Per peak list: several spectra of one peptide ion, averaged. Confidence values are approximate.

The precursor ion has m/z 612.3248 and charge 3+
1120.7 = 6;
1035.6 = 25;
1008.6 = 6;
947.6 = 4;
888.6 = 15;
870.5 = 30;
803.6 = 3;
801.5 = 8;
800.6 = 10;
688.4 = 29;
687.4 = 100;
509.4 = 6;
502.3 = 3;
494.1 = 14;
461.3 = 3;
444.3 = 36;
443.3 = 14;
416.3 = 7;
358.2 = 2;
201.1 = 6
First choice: RSSIPPYSFLPFGGGPR
Match confidence: fairly confident
Modifications: none | Chemical formula: C86H127N23O22 | Calculated monoisotopic mass: 1833.9526 Da | Cleavages seen: 5 of 16
Peak labels:
- 687.4: y7
- 444.3: b4
- 870.5: b8-H2O
- 688.4: y7 iso1
- 1035.6: b9
- 888.6: b8
- 443.3: y5
- 800.6: y8
- 416.3: a4
- 1120.7: a10
- 947.6: y9

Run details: The material is from Zea mays. Fragmentation type: HCD. Fragments were measured at unit resolution, so match them within 0.5 m/z.